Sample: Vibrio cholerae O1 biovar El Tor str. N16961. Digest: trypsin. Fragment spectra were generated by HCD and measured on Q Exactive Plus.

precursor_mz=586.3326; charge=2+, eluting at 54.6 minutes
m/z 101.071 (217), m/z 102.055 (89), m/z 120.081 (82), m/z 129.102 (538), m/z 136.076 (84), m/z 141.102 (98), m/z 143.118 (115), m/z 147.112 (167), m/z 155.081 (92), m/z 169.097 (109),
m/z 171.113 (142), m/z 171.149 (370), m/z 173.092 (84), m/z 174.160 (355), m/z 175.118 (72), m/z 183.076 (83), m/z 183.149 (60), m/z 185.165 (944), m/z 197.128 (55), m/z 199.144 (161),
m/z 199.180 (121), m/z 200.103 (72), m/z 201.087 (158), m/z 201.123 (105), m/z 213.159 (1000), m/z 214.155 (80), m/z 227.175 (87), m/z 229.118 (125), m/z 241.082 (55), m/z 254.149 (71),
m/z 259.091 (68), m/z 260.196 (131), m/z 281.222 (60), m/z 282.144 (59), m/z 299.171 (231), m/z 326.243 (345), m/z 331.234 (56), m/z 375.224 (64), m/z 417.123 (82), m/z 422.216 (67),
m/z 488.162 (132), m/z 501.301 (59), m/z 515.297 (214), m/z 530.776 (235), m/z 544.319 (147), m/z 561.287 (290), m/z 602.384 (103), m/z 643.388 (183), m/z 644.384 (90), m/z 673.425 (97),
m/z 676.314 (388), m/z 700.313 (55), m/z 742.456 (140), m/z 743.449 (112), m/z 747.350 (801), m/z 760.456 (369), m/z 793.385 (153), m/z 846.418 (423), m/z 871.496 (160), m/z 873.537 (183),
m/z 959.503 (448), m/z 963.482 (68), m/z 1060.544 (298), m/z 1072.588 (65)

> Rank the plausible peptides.
  VLLVAN(deam)GEDIK [0.99]

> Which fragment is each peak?
imm. E 102.055, y1-H2O 129.102, int. VA-CO 143.118, y1 147.112, int. VA 171.113, a2 185.165, int. LL-CO 199.180, int. DI-CO 201.123, b2 213.159, int. LL 227.175, int. DI 229.118, y2 260.196, b3 326.243, y3 375.224, int. N(deam)GED 417.123, y5 561.287, y6 676.314, y7 747.350, y8 846.418, y9 959.503, y10 1072.588

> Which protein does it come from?
Large ribosomal subunit protein bL21 (rplU, Q9KUT0), residues 38 to 48.

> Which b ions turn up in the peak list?
b2 and b3.

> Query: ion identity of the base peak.
The annotation at m/z 213.159 is b2, which stands for the first 2 residues (VL), charge 1+.

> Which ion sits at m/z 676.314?
m/z 676.314: y6, the last 6 residues (NGEDIK), charge 1+.